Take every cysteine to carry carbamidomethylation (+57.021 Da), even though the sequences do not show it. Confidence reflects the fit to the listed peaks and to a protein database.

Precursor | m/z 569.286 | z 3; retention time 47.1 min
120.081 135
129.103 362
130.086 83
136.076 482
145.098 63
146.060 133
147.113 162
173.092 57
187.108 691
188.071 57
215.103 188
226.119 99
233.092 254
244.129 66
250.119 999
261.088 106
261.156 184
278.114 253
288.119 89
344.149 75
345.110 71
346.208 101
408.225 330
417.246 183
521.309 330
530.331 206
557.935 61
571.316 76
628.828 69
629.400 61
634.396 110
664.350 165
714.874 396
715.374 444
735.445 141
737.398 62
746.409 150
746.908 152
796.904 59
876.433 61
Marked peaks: y1 147.113, y2 261.156, y3 408.225, y4 521.309, y5 634.396, y6 735.445, y9^2 571.316, y10^2 628.828, y11^2 664.350, y12^2 714.874, b2 278.114, y1-18 129.103, y1-17 130.086, y2-17 244.129, b2-17 261.088, a2 250.119, internal-TA-28 145.098, internal-TA 173.092, internal-TAD 288.119, immonium F 120.081, immonium Y 136.076, y12^2 iso1 715.374
Proposed peptide: NYTADYDKTLIFNK
How sure: 99%
Modifications: none; Formula: C78H116N18O25; Monoisotopic mass: 1704.8359 Da; From protein: Erlin-1 (ERLIN1, O75477); Observed mass: 1704.836 Da; Order not fixed by the main ion series: N1-Y2, Y6-K8

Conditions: The sample was obtained from Homo sapiens. Digestion of the proteins employed trypsin. Fragmentation method: HCD.